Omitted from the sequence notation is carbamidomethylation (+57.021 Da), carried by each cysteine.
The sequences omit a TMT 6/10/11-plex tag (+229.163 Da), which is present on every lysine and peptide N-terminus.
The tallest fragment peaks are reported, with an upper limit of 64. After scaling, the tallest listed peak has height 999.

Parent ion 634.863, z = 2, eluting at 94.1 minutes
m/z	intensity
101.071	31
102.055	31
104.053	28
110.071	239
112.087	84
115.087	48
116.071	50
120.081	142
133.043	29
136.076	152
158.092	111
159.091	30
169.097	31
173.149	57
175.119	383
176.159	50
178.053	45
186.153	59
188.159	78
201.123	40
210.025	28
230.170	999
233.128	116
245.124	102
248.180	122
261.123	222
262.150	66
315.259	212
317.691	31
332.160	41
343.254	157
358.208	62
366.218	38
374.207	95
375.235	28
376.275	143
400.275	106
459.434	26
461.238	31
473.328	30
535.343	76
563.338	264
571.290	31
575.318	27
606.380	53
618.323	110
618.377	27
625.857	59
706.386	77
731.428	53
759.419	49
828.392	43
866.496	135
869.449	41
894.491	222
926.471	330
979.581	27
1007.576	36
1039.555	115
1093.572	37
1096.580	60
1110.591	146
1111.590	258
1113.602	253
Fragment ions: 112.087: imm. R-NH3; 136.076: imm. Y; 158.092: y1-NH3; 175.119: y1; 230.170: whole tag; 245.124: y2-NH3; 262.150: y2; 315.259: a1; 332.160: int YAP; 343.254: b1; 358.208: y3-NH3; 374.207: int PYI; 375.235: y3; 400.275: b2; 461.238: int PYIS; 535.343: a3; 563.338: b3; 618.323: y5-NH3; 625.857: prec-H2O++; 706.386: y6; 731.428: b5; 866.496: a6; 869.449: y7; 894.491: b6; 926.471: y8; 979.581: a7; 1007.576: b7
Sequences that fit:
1) IGYAPYISR (prob. 99%)
PTMs: only the fixed ones | Elemental formula: C57[13C]4H94N13[15N]O15 | Calculated mass: 1267.7128 Da | Bond coverage: 7 of 8 | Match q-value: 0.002 | From protein: Procollagen-lysine,2-oxoglutarate 5-dioxygenase 2 (Plod2, Q9R0B9) | Protein's organism: Mus musculus | Observed mass: 1267.711 Da | Termini: one end was not made by the enzyme

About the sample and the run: The sample was obtained from Mus musculus. Digest: trypsin. Instrument and fragmentation method: Q Exactive, HCD.